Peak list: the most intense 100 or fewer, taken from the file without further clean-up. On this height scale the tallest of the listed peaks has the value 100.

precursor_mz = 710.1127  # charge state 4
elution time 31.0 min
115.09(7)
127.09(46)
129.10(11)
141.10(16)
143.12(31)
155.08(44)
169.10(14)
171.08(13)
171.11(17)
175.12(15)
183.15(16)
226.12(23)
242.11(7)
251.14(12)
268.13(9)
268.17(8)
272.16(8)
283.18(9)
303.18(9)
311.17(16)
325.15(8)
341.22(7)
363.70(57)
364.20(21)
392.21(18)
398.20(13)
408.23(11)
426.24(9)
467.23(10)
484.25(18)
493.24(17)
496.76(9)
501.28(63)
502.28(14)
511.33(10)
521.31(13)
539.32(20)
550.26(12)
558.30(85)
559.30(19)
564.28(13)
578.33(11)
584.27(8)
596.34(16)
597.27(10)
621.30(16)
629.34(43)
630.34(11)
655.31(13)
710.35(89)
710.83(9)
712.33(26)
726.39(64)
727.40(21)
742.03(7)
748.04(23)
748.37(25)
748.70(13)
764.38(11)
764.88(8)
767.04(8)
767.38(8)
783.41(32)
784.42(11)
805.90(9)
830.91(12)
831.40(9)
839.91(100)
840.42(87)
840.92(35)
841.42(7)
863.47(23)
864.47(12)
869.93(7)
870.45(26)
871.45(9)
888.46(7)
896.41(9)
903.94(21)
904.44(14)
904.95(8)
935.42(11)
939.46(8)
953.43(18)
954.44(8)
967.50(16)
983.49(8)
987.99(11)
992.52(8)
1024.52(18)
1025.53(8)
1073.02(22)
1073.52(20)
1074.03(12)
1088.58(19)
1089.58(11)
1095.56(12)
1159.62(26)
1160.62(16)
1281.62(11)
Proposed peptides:
  GLTGPIGPP[+15.9949]GPAGAPGDKGEAGPSGPAGPTGAR (prob. 90%)
Modified residues: oxidation on P9; Elemental formula: C121H193N37O42; Calculated mass: 2836.4104 Da; Share of listed intensity explained: 81%; Bond coverage: 23 of 32; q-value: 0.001; Precursor neutral mass: 2836.422 Da
Assigned peaks: 175.12 -> y(1), 303.18 -> y(3), 501.28 -> y(5), 251.14 -> y(5)^2, 558.30 -> y(6), 629.34 -> y(7), 726.39 -> y(8), 363.70 -> y(8)^2, 783.41 -> y(9), 392.21 -> y(9)^2, 870.45 -> y(10), 967.50 -> y(11), 484.25 -> y(11)^2, 1024.52 -> y(12), 1095.56 -> y(13), 1281.62 -> y(15), 839.91 -> y(19)^2, 903.94 -> y(21)^2, 939.46 -> y(22)^2, 987.99 -> y(23)^2, 1073.02 -> y(25)^2, 748.04 -> y(26)^3, 767.04 -> y(27)^3, 171.11 -> b(2), 272.16 -> b(3), 426.24 -> b(5), 539.32 -> b(6), 596.34 -> b(7), 863.47 -> b(10), 1088.58 -> b(13), 1159.62 -> b(14), 830.91 -> y(19)-H2O^2, 311.17 -> b(4)-H2O, 408.23 -> b(5)-H2O, 521.31 -> b(6)-H2O, 578.33 -> b(7)-H2O, 143.12 -> a(2), 511.33 -> a(6), 127.09 -> int. GP-CO, 141.10 -> int. PA-CO, 155.08 -> int. GP, 169.10 -> int. PA, 171.08 -> int. P[+15.9949]G, 226.12 -> int. GPA, 242.11 -> int. GPS, 268.13 -> int. GPP[+15.9949], 268.17 -> int. GPI, 325.15 -> int. GPP[+15.9949]G, 398.20 -> int. PGDK, 467.23 -> int. P[+15.9949]GPAGA, 493.24 -> int. PP[+15.9949]GPAG, 584.27 -> int. PGDKGE, 364.20 -> y(8)^2 M+1, 502.28 -> y(5) M+1, 559.30 -> y(6) M+1, 630.34 -> y(7) M+1, 727.40 -> y(8) M+1, 748.37 -> y(26)^3 M+1, 748.70 -> y(26)^3 M+2, 767.38 -> y(27)^3 M+1, 784.42 -> y(9) M+1, 840.42 -> y(19)^2 M+1, 840.92 -> y(19)^2 M+2, 841.42 -> y(19)^2 M+3, 864.47 -> b(10) M+1, 871.45 -> y(10) M+1, 904.44 -> y(21)^2 M+1, 904.95 -> y(21)^2 M+2, 1025.53 -> y(12) M+1, 1073.52 -> y(25)^2 M+1, 1074.03 -> y(25)^2 M+2, 1089.58 -> b(13) M+1, 1160.62 -> b(14) M+1

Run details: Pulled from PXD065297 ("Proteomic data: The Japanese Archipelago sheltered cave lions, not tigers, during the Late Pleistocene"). Experimental condition: organism: Panthera tigris; material: bone; setting: modern museum specimen; extract: ammonium bicarbonate extraction, trypsin digestion. Enzyme: trypsin. MS2 spectra: HCD, acquired on Orbitrap Exploris 480.